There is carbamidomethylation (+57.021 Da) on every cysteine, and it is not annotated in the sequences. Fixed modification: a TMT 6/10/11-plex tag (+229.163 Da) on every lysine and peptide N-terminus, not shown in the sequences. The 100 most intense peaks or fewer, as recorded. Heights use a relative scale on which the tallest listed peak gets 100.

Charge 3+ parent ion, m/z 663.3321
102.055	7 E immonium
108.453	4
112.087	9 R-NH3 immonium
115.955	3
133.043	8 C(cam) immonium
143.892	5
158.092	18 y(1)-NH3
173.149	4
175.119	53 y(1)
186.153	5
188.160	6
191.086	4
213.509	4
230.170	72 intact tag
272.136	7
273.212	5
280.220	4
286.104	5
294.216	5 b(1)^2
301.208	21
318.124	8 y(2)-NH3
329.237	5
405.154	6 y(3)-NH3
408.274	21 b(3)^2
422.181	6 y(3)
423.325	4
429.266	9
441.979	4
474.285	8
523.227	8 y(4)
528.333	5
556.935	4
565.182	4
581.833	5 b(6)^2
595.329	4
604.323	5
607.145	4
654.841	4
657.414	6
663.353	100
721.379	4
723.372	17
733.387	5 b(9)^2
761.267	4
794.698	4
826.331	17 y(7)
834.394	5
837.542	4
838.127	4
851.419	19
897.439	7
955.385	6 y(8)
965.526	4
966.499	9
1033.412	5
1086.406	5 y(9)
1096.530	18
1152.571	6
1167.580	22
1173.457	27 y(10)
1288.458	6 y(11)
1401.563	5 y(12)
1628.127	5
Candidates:
  KLDSMESSETSCR, almost certain
Monoisotopic mass: 1986.9756 Da | Precursor mass error: -0.6 ppm

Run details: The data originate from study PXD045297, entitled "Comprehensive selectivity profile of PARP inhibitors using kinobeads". Sample origin: Homo sapiens. The sample: material: lysate mix of HEK293, K-562, HepG2 cells and placenta; method: kinobeads pull-down, TMT labelled. Protease used: trypsin.